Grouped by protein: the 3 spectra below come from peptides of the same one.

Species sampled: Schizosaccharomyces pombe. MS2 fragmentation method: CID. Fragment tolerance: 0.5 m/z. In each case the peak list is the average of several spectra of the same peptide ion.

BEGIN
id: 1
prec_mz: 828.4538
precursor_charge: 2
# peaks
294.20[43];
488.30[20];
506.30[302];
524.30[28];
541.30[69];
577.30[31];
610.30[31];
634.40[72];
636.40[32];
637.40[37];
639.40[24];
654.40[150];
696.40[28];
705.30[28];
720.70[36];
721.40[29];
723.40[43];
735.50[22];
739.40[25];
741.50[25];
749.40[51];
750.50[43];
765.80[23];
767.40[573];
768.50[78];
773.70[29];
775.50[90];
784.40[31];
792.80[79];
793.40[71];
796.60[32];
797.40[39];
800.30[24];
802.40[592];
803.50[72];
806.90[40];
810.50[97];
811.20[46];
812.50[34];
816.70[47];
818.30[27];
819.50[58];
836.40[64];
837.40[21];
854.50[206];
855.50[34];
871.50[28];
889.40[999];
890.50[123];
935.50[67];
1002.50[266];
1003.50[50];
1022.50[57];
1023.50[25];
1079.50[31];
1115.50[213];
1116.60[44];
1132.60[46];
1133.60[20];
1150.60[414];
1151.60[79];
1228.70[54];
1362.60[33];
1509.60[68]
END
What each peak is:
294.20 y(2)+ +FK
506.30 y(4)+ +PD
577.30 y(5)+ +A
634.40 y(6)+ +G
705.30 y(7)+ +A
802.40 y(8)+ +P
889.40 y(9)+ +S
1002.50 y(10)+ +I
1115.50 y(11)+ +L
1228.70 y(12)+ +I
735.50 y(14)++ +LQ
541.30 b(5)+
654.40 b(6)+ +L
767.40 b(7)+ +I
854.50 b(8)+ +S
1022.50 b(10)+ +PA
1079.50 b(11)+ +G
1150.60 b(12)+ +A
1362.60 b(14)+ +PD
488.30 y(4)-H2O+
784.40 y(8)-H2O+
871.50 y(9)-H2O+
524.30 b(5)-NH3+
636.40 b(6)-H2O+
637.40 b(6)-NH3+
749.40 b(7)-H2O+
836.40 b(8)-H2O+
1132.60 b(12)-H2O+
739.40 a(7)+
819.50 precursor-H2O++
768.50 b(7)+ 13C
803.50 y(8)+ 13C
855.50 b(8)+ 13C
890.50 y(9)+ 13C
1003.50 y(10)+ 13C
1023.50 b(10)+ 13C
1116.60 y(11)+ 13C
1151.60 b(12)+ 13C
Proposed sequence: ADLQILISPAGAPDFK, 99%

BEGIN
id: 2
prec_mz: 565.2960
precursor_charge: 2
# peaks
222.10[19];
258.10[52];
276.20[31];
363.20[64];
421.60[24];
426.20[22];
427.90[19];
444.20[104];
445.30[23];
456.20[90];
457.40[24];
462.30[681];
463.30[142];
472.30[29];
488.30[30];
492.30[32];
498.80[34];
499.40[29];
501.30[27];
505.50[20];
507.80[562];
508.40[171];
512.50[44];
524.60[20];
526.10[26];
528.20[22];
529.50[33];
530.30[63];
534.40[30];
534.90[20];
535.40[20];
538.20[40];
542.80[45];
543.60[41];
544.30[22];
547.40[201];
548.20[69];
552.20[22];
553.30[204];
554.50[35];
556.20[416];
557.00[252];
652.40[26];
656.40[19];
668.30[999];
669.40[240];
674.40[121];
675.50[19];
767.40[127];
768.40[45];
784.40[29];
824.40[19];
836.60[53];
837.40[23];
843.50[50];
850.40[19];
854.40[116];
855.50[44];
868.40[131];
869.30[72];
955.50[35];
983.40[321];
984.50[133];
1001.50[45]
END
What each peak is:
276.20 y(2)+ +EK
363.20 y(3)+ +S
462.30 y(4)+ +V
674.40 y(6)+ +PD
472.30 y(8)++ +LR
507.80 y(9)++ +A
456.20 b(4)+
553.30 b(5)+ +P
668.30 b(6)+ +D
767.40 b(7)+ +V
854.40 b(8)+ +S
983.40 b(9)+ +E
258.10 y(2)-H2O+
444.20 y(4)-H2O+
656.40 y(6)-H2O+
955.50 a(9)+
556.20 precursor-H2O++
457.40 b(4)+ 13C
463.30 y(4)+ 13C
669.40 b(6)+ 13C
675.50 y(6)+ 13C
768.40 b(7)+ 13C
855.50 b(8)+ 13C
984.50 b(9)+ 13C
Proposed sequence: DALRPDVSEK, 99%

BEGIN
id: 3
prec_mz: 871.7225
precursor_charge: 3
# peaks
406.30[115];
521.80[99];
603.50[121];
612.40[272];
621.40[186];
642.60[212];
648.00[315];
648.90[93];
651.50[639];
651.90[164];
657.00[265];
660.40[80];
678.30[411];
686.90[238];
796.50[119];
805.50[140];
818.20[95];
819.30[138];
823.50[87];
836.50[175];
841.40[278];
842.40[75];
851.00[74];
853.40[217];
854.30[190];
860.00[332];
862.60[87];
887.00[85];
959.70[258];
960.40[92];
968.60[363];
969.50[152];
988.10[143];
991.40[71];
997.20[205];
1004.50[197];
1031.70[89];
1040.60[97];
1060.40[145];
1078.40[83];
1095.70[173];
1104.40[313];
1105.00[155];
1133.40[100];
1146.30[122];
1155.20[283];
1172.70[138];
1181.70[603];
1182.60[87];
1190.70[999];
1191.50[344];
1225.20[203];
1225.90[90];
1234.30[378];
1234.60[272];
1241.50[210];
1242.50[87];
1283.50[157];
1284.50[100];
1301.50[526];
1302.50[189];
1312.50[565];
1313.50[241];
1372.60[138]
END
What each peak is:
406.30 y(4)+
678.30 y(7)+ +GSQ
841.40 y(8)+ +Y
1004.50 y(9)+ +Y
1133.40 y(10)+ +E
1301.50 y(12)+ +PA
651.50 y(12)++
1372.60 y(13)+ +A
686.90 y(13)++
862.60 y(16)++ +TSY
991.40 b(8)+
1078.40 b(9)+ +S
1241.50 b(10)+ +Y
1312.50 b(11)+ +A
657.00 b(11)++
805.50 b(14)++ +PAE
887.00 b(15)++ +Y
968.60 b(16)++ +Y
997.20 b(17)++ +G
1040.60 b(18)++ +S
1104.40 b(19)++ +Q
1155.20 b(20)++ +T
1190.70 b(21)++ +A
1234.30 b(22)++ +S
660.40 y(7)-H2O+
853.40 y(16)-H2O++
1060.40 b(9)-H2O+
796.50 b(14)-H2O++
988.10 b(17)-H2O++
1181.70 b(21)-H2O++
1225.20 b(22)-H2O++
621.40 b(10)++ or y(6)+
842.40 y(8)+ 13C
1242.50 b(10)+ 13C
1302.50 y(12)+ 13C
1313.50 b(11)+ 13C
Proposed sequence: HVNDYFNTSYAPAEYYGSQTASK, 99%

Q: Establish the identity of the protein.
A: Probable sulfite reductase [NADPH] flavoprotein component (SPCC584.01c, Q09878).

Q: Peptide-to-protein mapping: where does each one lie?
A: HVNDYFNTSYAPAEYYGSQTASK (223-245), DALRPDVSEK (614-623), ADLQILISPAGAPDFK (739-754).

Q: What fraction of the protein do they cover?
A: They account for 49 of the protein's 1006 residues (5%).